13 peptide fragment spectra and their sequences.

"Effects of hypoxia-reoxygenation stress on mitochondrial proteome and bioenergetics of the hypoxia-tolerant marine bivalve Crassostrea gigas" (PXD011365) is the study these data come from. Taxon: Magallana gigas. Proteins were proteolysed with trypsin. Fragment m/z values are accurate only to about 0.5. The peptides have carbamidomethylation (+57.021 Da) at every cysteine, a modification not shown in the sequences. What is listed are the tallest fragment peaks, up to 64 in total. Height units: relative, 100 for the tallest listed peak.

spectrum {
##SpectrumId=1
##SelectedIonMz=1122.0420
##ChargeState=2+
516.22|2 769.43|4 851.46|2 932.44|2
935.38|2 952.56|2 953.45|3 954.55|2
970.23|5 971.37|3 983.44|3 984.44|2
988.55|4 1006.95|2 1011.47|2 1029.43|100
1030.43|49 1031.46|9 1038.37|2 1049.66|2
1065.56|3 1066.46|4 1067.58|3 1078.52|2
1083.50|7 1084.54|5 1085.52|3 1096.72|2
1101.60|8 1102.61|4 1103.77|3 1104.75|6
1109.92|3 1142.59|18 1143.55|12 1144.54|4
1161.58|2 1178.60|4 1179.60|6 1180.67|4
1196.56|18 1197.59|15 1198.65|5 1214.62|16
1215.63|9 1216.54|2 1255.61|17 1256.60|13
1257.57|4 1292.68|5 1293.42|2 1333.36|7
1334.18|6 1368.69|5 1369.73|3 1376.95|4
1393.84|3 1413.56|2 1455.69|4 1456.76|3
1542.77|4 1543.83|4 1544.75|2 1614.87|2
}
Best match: TEGIDNASSILLPYYDQDTK
Match confidence: 99%
Competing matches: none
Elemental formula: C98H151N23O37
Cleavages seen: 10 of 19
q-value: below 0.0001
Measured neutral mass: 2242.069 Da
Order taken from the database: T1-E2, G3-D5, N6-A7, Y15-K20
Fragment ions: b5 at 516.22; y6 at 769.43; y7 at 932.44; b10 at 988.55; y18 2+ at 1006.95; y8-H2O at 1011.47; y8 at 1029.43; y8 isotope at 1030.43; b11-H2O at 1083.50; b11 at 1101.60; b11 isotope at 1102.61; y9 at 1142.59; y9 isotope at 1143.55; b12-H2O at 1196.56; b12 at 1214.62; b12 isotope at 1215.63; y10 at 1255.61; y10 isotope at 1256.60; y11 at 1368.69; y11 isotope at 1369.73; y12 at 1455.69; y13 at 1542.77; y13 isotope at 1543.83

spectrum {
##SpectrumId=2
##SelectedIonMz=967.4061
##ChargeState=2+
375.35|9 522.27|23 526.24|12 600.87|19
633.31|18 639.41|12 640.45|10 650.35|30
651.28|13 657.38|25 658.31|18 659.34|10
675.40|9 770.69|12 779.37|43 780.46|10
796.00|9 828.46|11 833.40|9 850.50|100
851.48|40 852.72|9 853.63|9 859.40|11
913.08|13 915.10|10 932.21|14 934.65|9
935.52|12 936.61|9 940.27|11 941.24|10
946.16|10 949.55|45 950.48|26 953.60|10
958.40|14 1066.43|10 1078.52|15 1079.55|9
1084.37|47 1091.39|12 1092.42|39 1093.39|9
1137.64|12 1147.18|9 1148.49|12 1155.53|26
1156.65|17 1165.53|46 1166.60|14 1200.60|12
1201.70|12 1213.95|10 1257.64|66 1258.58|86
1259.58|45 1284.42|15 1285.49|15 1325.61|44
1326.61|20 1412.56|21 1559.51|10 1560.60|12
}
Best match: MFDSQCSDIAEQFNNK
Match confidence: 99%
Competing matches: none
Elemental formula: C80H120N22O30S2
Cleavages seen: 9 of 15
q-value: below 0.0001
Measured neutral mass: 1932.798 Da
Order taken from the database: M1-F2, D3-Q5, D8-I9, N14-K16
Fragment ions: y3 at 375.35; y4 at 522.27; y5-NH3 at 633.31; y5 at 650.35; y5 isotope at 651.28; y6 at 779.37; y6 isotope at 780.46; y14 2+ at 828.46; y7-NH3 at 833.40; y7 at 850.50; y7 isotope at 851.48; precursor-H2O 2+ at 958.40; b9-H2O at 1066.43; y9 at 1078.52; y9 isotope at 1079.55; b9 at 1084.37; y10-NH3 at 1148.49; b10 at 1155.53; b10 isotope at 1156.65; y10 at 1165.53; y10 isotope at 1166.60; b11 at 1284.42; b11 isotope at 1285.49; y11 at 1325.61; y11 isotope at 1326.61; b12 at 1412.56; b13 at 1559.51

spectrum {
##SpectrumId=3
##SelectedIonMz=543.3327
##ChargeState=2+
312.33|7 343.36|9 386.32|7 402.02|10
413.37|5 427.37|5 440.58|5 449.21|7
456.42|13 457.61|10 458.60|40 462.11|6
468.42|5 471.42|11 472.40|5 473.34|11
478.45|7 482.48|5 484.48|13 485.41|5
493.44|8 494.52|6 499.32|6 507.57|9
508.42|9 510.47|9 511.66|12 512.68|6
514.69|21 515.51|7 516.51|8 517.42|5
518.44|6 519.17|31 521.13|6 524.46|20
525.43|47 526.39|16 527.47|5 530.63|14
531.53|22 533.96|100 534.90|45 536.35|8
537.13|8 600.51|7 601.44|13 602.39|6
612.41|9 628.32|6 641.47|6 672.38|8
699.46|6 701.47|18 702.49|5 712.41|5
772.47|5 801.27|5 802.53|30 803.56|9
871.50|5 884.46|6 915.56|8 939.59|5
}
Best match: GLITTEKPVK
Match confidence: 99%
Competing matches: none
Elemental formula: C49H88N12O15
Cleavages seen: 7 of 9
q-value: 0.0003
Measured neutral mass: 1084.651 Da
Order taken from the database: G1-L2, P8-V9
Fragment ions: y3 at 343.36; y7 2+ at 402.02; y8 2+ at 458.60; b5-H2O at 468.42; y4 at 471.42; y4 isotope at 472.40; precursor-H2O 2+ at 533.96; y5 at 600.51; y6 at 701.47; y6 isotope at 702.49; y7 at 802.53; y7 isotope at 803.56; y8 at 915.56; b9 at 939.59

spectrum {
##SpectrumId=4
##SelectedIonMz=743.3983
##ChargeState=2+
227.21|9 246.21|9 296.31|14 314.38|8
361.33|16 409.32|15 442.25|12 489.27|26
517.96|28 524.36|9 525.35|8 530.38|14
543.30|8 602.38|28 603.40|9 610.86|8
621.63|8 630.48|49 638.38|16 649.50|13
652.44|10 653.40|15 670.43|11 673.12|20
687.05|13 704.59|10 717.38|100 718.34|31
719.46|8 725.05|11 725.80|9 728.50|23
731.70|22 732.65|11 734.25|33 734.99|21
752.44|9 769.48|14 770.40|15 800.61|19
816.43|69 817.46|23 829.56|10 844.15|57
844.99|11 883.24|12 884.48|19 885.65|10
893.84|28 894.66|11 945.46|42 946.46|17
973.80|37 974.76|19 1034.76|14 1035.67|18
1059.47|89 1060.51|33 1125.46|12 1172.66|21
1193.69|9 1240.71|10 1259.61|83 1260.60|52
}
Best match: IISINEVDLQDAR
Match confidence: 99%
Competing matches: none
Elemental formula: C63H108N18O23
Cleavages seen: 11 of 12
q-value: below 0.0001
Measured neutral mass: 1484.782 Da
Order taken from the database: A12-R13
Fragment ions: b2 at 227.21; y2 at 246.21; b3 at 314.38; y3 at 361.33; b4-H2O at 409.32; y4 at 489.27; b5-NH3 at 524.36; y9 2+ at 530.38; y5 at 602.38; y5 isotope at 603.40; y11 2+ at 630.48; b6-H2O at 652.44; b6-NH3 at 653.40; b6 at 670.43; y12 2+ at 687.05; y6 at 717.38; y6 isotope at 718.34; precursor-H2O 2+ at 734.25; b7-NH3 at 752.44; b7 at 769.48; y7 at 816.43; y7 isotope at 817.46; b8 at 884.48; b8 isotope at 885.65; y8 at 945.46; y8 isotope at 946.46; y9 at 1059.47; y9 isotope at 1060.51; y10 at 1172.66; b11 at 1240.71; y11 at 1259.61; y11 isotope at 1260.60

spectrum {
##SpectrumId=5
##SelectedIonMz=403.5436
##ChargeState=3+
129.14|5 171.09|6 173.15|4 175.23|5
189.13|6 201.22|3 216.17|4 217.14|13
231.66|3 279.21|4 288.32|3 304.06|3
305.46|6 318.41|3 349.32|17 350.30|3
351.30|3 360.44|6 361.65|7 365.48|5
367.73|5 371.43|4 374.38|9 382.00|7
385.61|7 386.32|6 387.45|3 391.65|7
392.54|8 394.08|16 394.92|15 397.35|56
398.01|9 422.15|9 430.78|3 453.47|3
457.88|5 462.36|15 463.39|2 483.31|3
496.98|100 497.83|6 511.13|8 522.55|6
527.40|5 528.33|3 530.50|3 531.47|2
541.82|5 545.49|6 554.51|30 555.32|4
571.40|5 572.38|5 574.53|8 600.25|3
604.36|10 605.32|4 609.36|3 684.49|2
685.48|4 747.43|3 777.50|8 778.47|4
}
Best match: TDSKPAFLSDK
Match confidence: 99%
Competing matches: none
Elemental formula: C53H85N13O19
Cleavages seen: 7 of 10
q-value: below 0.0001
Measured neutral mass: 1207.609 Da
Order taken from the database: P5-A6, S9-K11
Fragment ions: a2 at 189.13; b2 at 217.14; b3 at 304.06; y3 at 349.32; y3 isotope at 350.30; b7 2+ at 374.38; precursor-H2O 3+ at 398.01; b8-H2O 2+ or b8-NH3 2+ at 422.15; y4 at 462.36; y4 isotope at 463.39; y9 2+ at 496.98; y10 2+ at 554.51; b6 at 600.25; y5 at 609.36; b7 at 747.43; y7 at 777.50; y7 isotope at 778.47

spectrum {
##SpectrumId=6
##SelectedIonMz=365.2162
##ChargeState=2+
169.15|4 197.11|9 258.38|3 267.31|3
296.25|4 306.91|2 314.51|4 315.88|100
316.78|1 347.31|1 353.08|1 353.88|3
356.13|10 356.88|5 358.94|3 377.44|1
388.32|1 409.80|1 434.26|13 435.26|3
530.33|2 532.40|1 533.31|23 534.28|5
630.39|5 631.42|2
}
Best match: VPVGTTR
Match confidence: 98%
Competing matches: none
Elemental formula: C31H56N10O10
Cleavages seen: 3 of 6
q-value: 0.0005
Measured neutral mass: 728.418 Da
Order taken from the database: G4-R7
Fragment ions: a2 at 169.15; b2 at 197.11; y5 2+ at 267.31; b3 at 296.25; y6 2+ at 315.88; precursor-H2O 2+ at 356.13; y4 at 434.26; y4 isotope at 435.26; y5 at 533.31; y5 isotope at 534.28; y6 at 630.39; y6 isotope at 631.42

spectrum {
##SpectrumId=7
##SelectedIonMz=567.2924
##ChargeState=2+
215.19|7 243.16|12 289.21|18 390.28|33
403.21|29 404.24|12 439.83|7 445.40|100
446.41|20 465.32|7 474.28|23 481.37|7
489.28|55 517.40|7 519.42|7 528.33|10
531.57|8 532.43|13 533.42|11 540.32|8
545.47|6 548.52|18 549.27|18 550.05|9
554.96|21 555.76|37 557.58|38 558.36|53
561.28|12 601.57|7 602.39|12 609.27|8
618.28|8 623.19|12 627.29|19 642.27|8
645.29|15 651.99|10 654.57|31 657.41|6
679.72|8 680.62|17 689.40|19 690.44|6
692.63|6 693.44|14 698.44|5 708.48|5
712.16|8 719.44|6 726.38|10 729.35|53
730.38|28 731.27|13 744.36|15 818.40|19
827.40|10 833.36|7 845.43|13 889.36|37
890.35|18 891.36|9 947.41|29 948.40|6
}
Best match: SVEESIVTGGR
Match confidence: 99%
Competing matches: none
Elemental formula: C46H80N14O19
Cleavages seen: 7 of 10
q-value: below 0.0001
Measured neutral mass: 1132.570 Da
Order taken from the database: S1-V2, G9-R11
Fragment ions: y2-NH3 at 215.19; y3 at 289.21; y4 at 390.28; y9-H2O 2+ at 465.32; y9 2+ at 474.28; y5 at 489.28; precursor-H2O 2+ at 558.36; y6 at 602.39; b6-H2O at 627.29; b6 at 645.29; y7 at 689.40; y7 isotope at 690.44; b7-H2O at 726.38; b7 at 744.36; y8 at 818.40; b8-H2O at 827.40; b8 at 845.43; y9 at 947.41; y9 isotope at 948.40

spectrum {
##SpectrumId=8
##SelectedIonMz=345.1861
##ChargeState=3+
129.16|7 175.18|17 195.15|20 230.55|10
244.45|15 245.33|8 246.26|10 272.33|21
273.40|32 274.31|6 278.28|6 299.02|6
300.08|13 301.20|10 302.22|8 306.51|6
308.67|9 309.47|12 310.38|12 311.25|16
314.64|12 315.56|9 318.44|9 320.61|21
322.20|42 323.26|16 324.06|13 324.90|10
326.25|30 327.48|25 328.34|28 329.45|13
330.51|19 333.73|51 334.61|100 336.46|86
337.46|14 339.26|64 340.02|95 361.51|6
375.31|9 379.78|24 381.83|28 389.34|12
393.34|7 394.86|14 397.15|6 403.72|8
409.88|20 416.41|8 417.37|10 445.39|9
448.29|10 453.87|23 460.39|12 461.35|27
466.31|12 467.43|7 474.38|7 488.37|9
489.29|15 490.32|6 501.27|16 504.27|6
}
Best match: KIM(+15.99)VGNEAR
Match confidence: 95%
Competing matches: none
Elemental formula: C42H76N14O14S
Cleavages seen: 6 of 8
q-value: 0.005
Measured neutral mass: 1032.536 Da
Order taken from the database: K1-M3
Fragment ions: y1 at 175.18; y2 at 246.26; b5 2+ at 273.40; precursor-H2O 3+ at 339.26; y3 at 375.31; b3 at 389.34; b7 2+ at 394.86; b4 at 488.37; y4 at 489.29; y4 isotope at 490.32

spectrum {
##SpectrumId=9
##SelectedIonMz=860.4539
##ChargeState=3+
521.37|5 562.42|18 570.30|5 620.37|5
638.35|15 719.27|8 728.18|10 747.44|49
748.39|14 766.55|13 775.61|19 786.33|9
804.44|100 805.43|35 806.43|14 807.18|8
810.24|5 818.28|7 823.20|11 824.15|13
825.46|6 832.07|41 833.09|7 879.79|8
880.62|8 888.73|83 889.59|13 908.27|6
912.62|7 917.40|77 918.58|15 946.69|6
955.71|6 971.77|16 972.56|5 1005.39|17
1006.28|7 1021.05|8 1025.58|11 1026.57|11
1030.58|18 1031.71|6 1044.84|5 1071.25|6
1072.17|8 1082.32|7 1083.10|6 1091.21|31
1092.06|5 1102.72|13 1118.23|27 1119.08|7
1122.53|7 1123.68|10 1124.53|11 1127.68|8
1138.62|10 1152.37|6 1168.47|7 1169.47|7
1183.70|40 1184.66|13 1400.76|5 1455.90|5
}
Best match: EFVYVSQDPKDQLLLGPAYATPK
Match confidence: 99%
Competing matches: none
Elemental formula: C120H183N27O36
Cleavages seen: 10 of 22
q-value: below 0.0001
Measured neutral mass: 2578.340 Da
Order taken from the database: E1-F2, S6-Q12, P17-A20, T21-K23
Fragment ions: b5-H2O at 620.37; b5 at 638.35; b12 2+ at 719.27; y7 at 747.44; y7 isotope at 748.39; b13-H2O 2+ at 766.55; b13 2+ at 775.61; y8 at 804.44; y8 isotope at 805.43; a7 at 825.46; b14 2+ at 832.07; b15 2+ at 888.73; y9 or b16 2+ at 917.40; y18 2+ at 971.77; y19 2+ at 1021.05; y10 at 1030.58; y10 isotope at 1031.71; y20 2+ at 1102.72; b20 2+ at 1118.23; y21 2+ at 1152.37

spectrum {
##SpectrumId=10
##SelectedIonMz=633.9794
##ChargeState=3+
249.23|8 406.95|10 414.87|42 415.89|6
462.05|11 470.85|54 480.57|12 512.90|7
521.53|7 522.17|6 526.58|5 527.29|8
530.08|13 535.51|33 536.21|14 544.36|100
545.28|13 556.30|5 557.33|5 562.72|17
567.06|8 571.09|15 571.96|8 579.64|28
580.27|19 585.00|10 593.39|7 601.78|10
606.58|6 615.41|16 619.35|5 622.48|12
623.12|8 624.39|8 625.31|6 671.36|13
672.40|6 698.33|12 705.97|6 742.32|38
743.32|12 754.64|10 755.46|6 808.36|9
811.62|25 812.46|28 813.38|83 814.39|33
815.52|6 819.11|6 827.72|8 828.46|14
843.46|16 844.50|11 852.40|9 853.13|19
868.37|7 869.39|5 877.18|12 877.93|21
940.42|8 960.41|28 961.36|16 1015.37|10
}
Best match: ERPSDLNQFAADYFVK
Match confidence: 99%
Competing matches: none
Elemental formula: C86H126N22O27
Cleavages seen: 10 of 15
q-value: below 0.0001
Measured neutral mass: 1898.916 Da
Order taken from the database: E1-R2, P3-L6, V15-K16
Fragment ions: b8 2+ at 470.85; y8 2+ at 480.57; b9 2+ at 544.36; y4 at 556.30; a5 at 557.33; b10 2+ at 579.64; y10 2+ at 601.78; b11 2+ at 615.41; y5 at 671.36; y5 isotope at 672.40; b6 at 698.33; y6 at 742.32; y6 isotope at 743.32; b13 2+ at 754.64; y14 2+ at 808.36; b7 at 812.46; y7 at 813.38; y7 isotope at 814.39; b14 2+ at 827.72; b15-H2O 2+ at 868.37; b8 at 940.42; y8 at 960.41; y8 isotope at 961.36

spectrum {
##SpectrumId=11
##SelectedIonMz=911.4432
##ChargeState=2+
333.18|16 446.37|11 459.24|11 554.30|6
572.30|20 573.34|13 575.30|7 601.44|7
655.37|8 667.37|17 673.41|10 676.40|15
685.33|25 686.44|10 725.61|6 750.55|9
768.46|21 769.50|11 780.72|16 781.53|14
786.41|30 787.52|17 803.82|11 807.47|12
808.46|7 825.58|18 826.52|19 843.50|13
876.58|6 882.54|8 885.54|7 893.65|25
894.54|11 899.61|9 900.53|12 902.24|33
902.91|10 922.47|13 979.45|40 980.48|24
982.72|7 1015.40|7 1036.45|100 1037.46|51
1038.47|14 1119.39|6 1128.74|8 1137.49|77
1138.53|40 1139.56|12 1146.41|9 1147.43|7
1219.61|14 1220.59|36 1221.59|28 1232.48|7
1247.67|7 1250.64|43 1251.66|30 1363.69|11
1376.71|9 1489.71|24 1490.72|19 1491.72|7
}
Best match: TDLEILTGGDMTEIGEK
Match confidence: 99%
Competing matches: none
Elemental formula: C76H128N18O31S
Cleavages seen: 11 of 16
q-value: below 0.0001
Measured neutral mass: 1820.872 Da
Order taken from the database: T1-E4, G15-K17
Fragment ions: y3 at 333.18; y4 at 446.37; b4 at 459.24; b5-H2O at 554.30; b5 at 572.30; y5 at 575.30; b6-H2O at 667.37; y6 at 676.40; b6 at 685.33; b6 isotope at 686.44; b7-H2O at 768.46; b7-H2O isotope at 769.50; b7 at 786.41; b7 isotope at 787.52; y7 at 807.47; y7 isotope at 808.46; b8 at 843.50; b9-H2O at 882.54; b9 at 900.53; precursor-H2O 2+ at 902.24; y8 at 922.47; y9 at 979.45; y9 isotope at 980.48; b10 at 1015.40; y10 at 1036.45; y10 isotope at 1037.46; y11-H2O at 1119.39; y11 at 1137.49; y11 isotope at 1138.53; b11 at 1146.41; b11 isotope at 1147.43; a12 at 1219.61; y12-H2O at 1232.48; b12 at 1247.67; y12 at 1250.64; y12 isotope at 1251.66; y13 at 1363.69; b13 at 1376.71; b14 at 1489.71; b14 isotope at 1490.72

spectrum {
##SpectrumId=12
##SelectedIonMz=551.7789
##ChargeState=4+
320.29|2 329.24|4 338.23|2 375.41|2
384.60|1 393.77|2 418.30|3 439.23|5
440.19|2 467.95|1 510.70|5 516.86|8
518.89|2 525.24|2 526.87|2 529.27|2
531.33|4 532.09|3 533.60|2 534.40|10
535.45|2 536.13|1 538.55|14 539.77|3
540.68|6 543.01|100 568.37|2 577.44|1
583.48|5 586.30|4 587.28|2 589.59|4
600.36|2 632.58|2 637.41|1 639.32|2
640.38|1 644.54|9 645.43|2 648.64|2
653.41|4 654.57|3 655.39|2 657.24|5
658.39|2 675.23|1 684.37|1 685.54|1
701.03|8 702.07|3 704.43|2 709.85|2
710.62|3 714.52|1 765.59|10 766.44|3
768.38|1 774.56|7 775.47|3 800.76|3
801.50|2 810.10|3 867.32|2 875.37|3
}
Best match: EICVSHNRPVLIEAM(+15.99)TYR
Match confidence: 99%
Competing matches: none
Elemental formula: C94H154N28O29S2
Cleavages seen: 5 of 17
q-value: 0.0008
Measured neutral mass: 2203.086 Da
Order taken from the database: E1-L11, T16-R18
Fragment ions: y3 at 439.23; y3 isotope at 440.19; b13 3+ at 516.86; b14-H2O 3+ at 534.40; b9-H2O 2+ at 538.55; y4 at 586.30; y4 isotope at 587.28; b11-H2O 2+ at 644.54; b11 2+ at 653.41; y5 at 657.24; y5 isotope at 658.39; b12-H2O 2+ at 701.03; b12 2+ at 709.85; b13-H2O 2+ at 765.59; b13 2+ at 774.56; b14 2+ at 810.10

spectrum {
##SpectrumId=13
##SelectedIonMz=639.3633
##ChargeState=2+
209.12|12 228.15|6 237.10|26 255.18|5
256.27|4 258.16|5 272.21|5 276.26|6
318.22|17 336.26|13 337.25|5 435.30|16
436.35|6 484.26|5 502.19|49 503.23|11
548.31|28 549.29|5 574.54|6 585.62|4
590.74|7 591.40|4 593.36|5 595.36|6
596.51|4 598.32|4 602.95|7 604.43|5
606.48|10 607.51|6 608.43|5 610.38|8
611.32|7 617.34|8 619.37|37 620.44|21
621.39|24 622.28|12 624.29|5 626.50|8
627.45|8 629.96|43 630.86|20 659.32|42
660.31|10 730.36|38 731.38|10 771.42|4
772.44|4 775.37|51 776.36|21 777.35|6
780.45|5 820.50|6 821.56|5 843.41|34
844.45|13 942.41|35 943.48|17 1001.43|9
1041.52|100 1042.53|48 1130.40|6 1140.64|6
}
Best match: HVVVLAPESQAK
Match confidence: 99%
Competing matches: none
Elemental formula: C57H96N16O17
Cleavages seen: 6 of 11
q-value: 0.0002
Measured neutral mass: 1276.712 Da
Order taken from the database: P7-K12
Fragment ions: a2 at 209.12; b2 at 237.10; b3-H2O at 318.22; b3 at 336.26; b4 at 435.30; b4 isotope at 436.35; b5 at 548.31; b5 isotope at 549.29; a6 at 591.40; b6 at 619.37; precursor-H2O 2+ at 629.96; y6 at 659.32; y6 isotope at 660.31; y7 at 730.36; y7 isotope at 731.38; y8 at 843.41; y8 isotope at 844.45; y9 at 942.41; y9 isotope at 943.48; y10 at 1041.52; y10 isotope at 1042.53; y11 at 1140.64